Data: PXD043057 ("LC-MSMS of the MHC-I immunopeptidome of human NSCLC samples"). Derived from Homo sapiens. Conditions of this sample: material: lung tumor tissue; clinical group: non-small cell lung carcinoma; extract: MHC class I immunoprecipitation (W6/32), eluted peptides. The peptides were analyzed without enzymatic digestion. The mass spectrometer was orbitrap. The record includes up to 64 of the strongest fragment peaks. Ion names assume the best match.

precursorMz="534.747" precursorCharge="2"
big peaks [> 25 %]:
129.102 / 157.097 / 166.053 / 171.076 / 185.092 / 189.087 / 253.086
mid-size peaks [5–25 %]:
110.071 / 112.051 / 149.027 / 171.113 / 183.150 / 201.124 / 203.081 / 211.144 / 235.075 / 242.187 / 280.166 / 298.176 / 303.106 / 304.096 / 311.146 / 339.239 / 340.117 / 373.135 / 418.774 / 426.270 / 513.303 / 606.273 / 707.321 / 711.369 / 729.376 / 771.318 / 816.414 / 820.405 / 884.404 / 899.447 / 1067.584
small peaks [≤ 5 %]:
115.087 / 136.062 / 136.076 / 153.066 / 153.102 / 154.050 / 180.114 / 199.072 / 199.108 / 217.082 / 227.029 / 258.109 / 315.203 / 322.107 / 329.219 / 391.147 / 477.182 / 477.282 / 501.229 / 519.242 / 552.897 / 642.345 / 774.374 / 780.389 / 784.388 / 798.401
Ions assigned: 166.053 y1 +M[Oxidation], 253.086 y2 +S, 340.117 y3 +S, 771.318 y7, 884.404 y8 +L, 185.092 b2 +SP, 298.176 b3 +L, 426.270 b4 +K, 513.303 b5 +S, 729.376 b7 +SE, 816.414 b8 +S, 189.087 y2-CH4SO, 235.075 y2-H2O, 322.107 y3-H2O, 707.321 y7-CH4SO, 820.405 y8-CH4SO, 280.166 b3-H2O, 711.369 b7-H2O, 798.401 b8-H2O, 157.097 a2, 183.150 PL-CO internal, 199.072 SE-H2O internal, 211.144 PL internal, 217.082 SE internal, 242.187 LK internal, 329.219 LKS internal, 339.239 PLK internal, 391.147 SSES internal, 642.345 PLKSSE internal
Candidates, best first:
- SPLKSSESSM[Oxidation] (prob. 99%)
Theoretical neutral mass: 1067.4805 Da | Explained intensity: 58% | Bonds covered: 7 of 9 | From protein: E3 ubiquitin-protein ligase MYLIP (MYLIP, Q8WY64) | Organism: Homo sapiens | Measured neutral mass: 1067.479 Da | Order taken from the database: S1-P2, S6-E7